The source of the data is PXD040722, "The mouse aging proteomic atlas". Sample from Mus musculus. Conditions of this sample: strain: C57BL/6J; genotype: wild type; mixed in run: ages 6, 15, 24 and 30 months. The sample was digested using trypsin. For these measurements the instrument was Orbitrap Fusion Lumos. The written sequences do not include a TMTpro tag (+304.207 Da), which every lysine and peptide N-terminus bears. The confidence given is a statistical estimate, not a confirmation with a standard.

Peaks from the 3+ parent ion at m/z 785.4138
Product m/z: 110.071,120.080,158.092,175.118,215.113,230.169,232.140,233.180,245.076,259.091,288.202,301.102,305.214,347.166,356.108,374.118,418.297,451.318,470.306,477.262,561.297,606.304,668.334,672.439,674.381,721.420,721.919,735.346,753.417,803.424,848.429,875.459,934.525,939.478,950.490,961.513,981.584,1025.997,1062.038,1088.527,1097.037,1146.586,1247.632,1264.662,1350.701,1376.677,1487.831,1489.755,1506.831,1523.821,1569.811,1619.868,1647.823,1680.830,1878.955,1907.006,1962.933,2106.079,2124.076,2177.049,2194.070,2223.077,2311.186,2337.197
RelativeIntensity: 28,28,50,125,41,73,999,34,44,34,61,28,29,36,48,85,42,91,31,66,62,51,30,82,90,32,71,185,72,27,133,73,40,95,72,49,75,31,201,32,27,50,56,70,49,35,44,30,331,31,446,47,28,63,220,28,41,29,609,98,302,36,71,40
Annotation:
175.118,y1 +R
232.140,y2 +G
347.166,y3 +D
561.297,y5 +LT
674.381,y6 +I
803.424,y7 +E
950.490,y8 +F
1264.662,y11 +TGR
1619.868,y14 +IIE
939.478,y16^2+ +EE
477.262,b2 +GD
606.304,b3 +E
735.346,b4 +E
848.429,b5 +I
961.513,b6 +I
1680.830,b12
1907.006,b14 +IL
1062.038,b16^2+ +TD
158.092,y1-NH3
215.113,y2-NH3
1146.586,y10-NH3
1247.632,y11-NH3
1376.677,y12-NH3
1489.755,y13-NH3
245.076,internal DE
259.091,internal EE
356.108,internal DEE-H2O
374.118,internal DEE
120.080,imm F
305.214,tag ion
Match: GDEEIIETGRFEILTDGR 0.99
Mods: only the fixed ones
Monoisotopic mass: 2353.2086 Da
Precursor mass error: +4.7 ppm
Explained intensity: 47%
Protein match: Titin (Ttn, A2ASS6)
Taxon: Mus musculus
Measured neutral mass: 2353.220 Da
Stretches of unproven order: G1-D2, T8-R10